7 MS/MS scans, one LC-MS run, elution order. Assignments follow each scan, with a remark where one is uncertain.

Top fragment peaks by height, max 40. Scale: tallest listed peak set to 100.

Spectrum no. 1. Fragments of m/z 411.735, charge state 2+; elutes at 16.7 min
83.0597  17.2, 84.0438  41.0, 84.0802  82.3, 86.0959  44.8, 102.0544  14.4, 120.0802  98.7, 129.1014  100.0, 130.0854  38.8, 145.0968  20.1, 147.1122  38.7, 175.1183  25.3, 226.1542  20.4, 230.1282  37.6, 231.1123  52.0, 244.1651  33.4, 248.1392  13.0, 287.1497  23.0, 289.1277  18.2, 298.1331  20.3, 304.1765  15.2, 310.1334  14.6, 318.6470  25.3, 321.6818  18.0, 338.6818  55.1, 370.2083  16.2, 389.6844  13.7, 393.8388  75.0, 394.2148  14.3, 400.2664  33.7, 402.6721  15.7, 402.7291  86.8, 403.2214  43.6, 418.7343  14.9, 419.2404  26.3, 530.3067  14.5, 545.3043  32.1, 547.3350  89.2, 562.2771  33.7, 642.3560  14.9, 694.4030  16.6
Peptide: unidentified

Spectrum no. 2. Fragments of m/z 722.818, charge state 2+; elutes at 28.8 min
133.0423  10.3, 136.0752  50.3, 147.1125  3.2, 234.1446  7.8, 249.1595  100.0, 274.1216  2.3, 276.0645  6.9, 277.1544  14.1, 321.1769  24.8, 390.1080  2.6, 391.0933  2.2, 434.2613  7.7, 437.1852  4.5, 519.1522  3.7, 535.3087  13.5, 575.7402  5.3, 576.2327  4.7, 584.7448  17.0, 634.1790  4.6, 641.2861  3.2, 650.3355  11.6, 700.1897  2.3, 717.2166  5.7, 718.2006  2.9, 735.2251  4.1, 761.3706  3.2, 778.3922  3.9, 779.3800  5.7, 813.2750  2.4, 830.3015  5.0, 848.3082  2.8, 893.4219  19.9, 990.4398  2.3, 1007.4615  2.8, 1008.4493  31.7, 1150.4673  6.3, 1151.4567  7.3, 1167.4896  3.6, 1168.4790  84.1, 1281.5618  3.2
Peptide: not identified
Seems to contain ions of: YIC(cam)DNQDTISSK/2 at m/z 722.33, with 147.1125: y1 | 234.1446: y2 | 277.1544: b2 | 321.1769: y3 | 434.2613: y4 | 437.1852: b3 | 535.3087: y5 | 650.3355: y6 | 778.3922: y7 | 1007.4615: y9 | 1167.4896: y10

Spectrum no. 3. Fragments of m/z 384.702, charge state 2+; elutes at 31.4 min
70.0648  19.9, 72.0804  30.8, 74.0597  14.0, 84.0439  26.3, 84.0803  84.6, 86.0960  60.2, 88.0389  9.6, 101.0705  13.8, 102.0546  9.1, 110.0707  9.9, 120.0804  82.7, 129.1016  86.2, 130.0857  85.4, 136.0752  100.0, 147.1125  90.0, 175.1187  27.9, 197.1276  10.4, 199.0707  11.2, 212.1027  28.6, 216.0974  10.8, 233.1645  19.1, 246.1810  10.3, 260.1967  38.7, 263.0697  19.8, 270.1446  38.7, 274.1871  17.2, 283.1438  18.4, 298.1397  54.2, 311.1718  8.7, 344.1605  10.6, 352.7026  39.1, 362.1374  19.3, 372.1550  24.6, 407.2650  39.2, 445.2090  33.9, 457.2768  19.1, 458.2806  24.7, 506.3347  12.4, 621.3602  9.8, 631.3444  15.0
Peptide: none found

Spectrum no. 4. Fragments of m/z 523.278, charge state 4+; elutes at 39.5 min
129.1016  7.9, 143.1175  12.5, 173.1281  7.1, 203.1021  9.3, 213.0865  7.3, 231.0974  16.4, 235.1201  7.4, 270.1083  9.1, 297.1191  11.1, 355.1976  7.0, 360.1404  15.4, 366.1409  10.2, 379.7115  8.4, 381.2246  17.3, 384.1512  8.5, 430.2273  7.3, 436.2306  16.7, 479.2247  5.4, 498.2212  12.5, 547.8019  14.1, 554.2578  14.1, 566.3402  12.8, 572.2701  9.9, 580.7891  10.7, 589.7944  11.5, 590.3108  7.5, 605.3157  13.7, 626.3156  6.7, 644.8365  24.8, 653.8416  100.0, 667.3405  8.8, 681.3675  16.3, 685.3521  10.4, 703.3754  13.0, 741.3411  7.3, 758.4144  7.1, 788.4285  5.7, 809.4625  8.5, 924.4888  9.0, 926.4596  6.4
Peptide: unknown

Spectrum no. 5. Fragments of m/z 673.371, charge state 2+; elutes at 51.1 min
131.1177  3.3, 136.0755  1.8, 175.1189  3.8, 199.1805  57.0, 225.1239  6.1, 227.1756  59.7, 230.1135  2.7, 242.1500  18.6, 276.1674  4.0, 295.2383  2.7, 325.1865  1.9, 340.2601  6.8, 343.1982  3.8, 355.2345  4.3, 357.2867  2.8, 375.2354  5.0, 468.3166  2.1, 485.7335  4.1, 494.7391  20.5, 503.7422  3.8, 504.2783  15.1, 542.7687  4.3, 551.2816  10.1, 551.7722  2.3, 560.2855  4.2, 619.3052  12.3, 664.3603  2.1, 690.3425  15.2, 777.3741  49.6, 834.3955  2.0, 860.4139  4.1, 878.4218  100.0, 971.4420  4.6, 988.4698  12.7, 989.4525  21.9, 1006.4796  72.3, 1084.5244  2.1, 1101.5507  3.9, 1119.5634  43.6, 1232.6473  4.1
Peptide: unidentified

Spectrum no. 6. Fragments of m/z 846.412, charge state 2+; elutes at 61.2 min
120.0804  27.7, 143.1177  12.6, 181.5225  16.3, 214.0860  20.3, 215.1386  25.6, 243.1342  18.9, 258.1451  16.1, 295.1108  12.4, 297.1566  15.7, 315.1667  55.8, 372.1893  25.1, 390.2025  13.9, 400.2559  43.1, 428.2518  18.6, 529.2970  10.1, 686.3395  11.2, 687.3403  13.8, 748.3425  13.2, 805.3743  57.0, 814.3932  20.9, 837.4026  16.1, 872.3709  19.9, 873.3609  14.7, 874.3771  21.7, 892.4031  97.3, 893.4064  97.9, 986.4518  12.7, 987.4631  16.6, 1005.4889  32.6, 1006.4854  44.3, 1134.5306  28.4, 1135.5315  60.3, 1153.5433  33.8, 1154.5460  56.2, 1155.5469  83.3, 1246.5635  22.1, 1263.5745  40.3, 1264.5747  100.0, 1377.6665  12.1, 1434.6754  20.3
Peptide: SGLGIEEISGGEDNSVK via the M+1 peak [fairly confident, 90%]
Modified residues: none
Calculated monoisotopic mass: 1689.8057 Da
Fragment matches: 748.3425: y7 | 805.3743: y8 | 892.4031: y9 | 1005.4889: y10 | 1134.5306: y11 | 1263.5745: y12 | 258.1451: b3 | 315.1667: b4 | 428.2518: b5 | 686.3395: b7 | 297.1566: b4-H2O | 400.2559: a5 | 837.4026: precursor-NH3^2 | 687.3403: b7 iso1 | 893.4064: y9 iso1 | 1006.4854: y10 iso1 | 1135.5315: y11 iso1 | 1264.5747: y12 iso1

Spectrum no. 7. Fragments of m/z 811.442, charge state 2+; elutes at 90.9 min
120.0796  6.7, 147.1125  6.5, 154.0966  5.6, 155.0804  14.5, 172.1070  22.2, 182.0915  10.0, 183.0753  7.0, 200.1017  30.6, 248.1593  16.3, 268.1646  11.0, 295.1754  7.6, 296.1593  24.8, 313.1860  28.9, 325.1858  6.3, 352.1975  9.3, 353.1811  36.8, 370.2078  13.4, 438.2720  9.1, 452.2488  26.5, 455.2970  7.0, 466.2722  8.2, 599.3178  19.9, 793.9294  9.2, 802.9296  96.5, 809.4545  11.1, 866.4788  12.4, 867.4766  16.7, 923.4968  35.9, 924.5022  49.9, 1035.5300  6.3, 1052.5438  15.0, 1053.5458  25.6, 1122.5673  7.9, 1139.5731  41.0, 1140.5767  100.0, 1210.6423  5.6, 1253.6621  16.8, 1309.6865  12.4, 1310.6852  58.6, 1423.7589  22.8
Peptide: not identified
Seems to contain ions of: QALGLSEGGPLFGFTK/2 at m/z 811.43, with 147.1125: y1 | 200.1017: b2 | 248.1593: y2 | 313.1860: b3 | 370.2078: b4 | 452.2488: y4 | 599.3178: y5 | 809.4545: y7 | 866.4788: y8 | 923.4968: y9 | 1052.5438: y10 | 1139.5731: y11 | 1309.6865: y13

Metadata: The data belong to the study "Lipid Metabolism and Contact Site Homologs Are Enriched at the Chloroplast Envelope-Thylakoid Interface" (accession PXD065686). Sample origin: Lathyrus oleraceus. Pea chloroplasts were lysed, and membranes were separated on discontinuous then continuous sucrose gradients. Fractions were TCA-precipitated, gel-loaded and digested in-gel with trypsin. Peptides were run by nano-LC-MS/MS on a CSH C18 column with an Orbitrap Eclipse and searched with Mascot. Sample details: material: chloroplast membrane fraction; extract: sucrose gradient membrane fraction, in-gel tryptic digest. The digest was prepared with trypsin. Analysis was carried out on Orbitrap Eclipse.